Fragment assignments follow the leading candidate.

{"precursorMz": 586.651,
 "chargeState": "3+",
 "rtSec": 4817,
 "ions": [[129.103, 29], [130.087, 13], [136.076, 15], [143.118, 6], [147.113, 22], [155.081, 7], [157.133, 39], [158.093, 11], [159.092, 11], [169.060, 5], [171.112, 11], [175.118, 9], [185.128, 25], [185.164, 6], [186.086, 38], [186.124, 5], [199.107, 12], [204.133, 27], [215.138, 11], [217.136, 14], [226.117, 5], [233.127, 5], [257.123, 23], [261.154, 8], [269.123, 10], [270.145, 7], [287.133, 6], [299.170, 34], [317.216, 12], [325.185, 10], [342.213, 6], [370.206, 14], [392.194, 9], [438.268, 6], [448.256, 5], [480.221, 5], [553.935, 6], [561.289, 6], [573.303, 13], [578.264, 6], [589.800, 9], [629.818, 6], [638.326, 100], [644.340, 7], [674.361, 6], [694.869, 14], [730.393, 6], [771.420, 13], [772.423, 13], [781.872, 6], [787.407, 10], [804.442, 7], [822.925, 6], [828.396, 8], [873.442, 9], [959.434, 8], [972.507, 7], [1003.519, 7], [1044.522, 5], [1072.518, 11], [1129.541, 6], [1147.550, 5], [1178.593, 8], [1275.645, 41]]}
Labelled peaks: 147.113 [y(1)], 204.133 [y(2)], 317.216 [y(3)], 448.256 [y(4)], 561.289 [y(9)++], 1178.593 [y(10)], 589.800 [y(10)++], 1275.645 [y(11)], 638.326 [y(11)++], 694.869 [y(12)++], 730.393 [y(13)++], 787.407 [y(14)++], 822.925 [y(15)++], 185.128 [b(2)], 299.170 [b(3)], 370.206 [b(4)], 129.103 [y(1)-H2O], 130.087 [y(1)-NH3], 186.124 [y(2)-H2O], 629.818 [y(11)-NH3++], 157.133 [a(2)], 342.213 [a(4)], 143.118 [internal LG-CO], 155.081 [internal PG], 158.093 [internal AN-CO], 171.112 [internal LG], 186.086 [internal AN], 257.123 [internal ANA], 136.076 [imm Y]
Best candidate: LANALPGPYRQEMLGK
Certainty: 0.99
Bonds covered: 11 of 15; Protein's organism: Sparus aurata; Order not shown by the fragments: P8-E12

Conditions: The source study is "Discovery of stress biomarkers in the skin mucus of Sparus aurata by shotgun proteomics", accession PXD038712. Biological source: Sparus aurata. Recorded for this sample: material: skin mucus; treatment: hypoxia. The protein sample was treated with trypsin for digestion. Instrument of acquisition: Q Exactive.